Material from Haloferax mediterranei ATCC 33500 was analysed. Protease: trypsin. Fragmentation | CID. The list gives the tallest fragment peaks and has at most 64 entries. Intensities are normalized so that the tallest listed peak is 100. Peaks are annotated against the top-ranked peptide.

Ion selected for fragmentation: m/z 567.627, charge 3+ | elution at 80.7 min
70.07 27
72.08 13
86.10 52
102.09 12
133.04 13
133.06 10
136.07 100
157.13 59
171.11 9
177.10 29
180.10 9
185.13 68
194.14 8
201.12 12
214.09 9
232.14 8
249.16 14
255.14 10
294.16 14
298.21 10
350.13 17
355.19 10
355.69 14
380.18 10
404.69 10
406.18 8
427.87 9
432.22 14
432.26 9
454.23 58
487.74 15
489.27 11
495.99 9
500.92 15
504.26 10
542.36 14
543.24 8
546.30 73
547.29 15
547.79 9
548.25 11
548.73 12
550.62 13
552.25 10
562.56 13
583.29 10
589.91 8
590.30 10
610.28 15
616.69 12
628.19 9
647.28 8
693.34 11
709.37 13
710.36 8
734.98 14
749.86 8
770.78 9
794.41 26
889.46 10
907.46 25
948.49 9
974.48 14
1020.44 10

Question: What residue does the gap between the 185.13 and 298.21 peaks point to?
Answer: It works out to 113.08, which fits leucine or isoleucine (L/I) (residue mass 113.08).

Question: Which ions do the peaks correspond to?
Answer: {"y2": 232.14, "y4": 432.26, "y5": 489.27, "y6": 546.30, "y7": 709.37, "y7++": 355.19, "y9": 907.46, "y9++": 454.23, "b2": 185.13, "b3": 298.21, "b7": 794.41, "y9-H2O": 889.46, "y13-H2O++": 693.34, "y14-H2O++": 749.86, "b9-H2O": 974.48, "a2": 157.13, "int. LS": 201.12, "int. YEG": 350.13, "imm P": 70.07, "imm L/I": 86.10, "imm Y": 136.07}

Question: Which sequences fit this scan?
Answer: AILYEGFPTYGGLSGR, probability 0.99

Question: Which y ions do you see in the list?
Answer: y2, y4, y5, y6, y7 and y9.

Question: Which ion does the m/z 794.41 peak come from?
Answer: m/z 794.41: b7, the first 7 residues (AILYEGF), charge 1+.

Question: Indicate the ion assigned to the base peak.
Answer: The peak at m/z 136.07 belongs to imm Y, i.e. the immonium ion of tyrosine.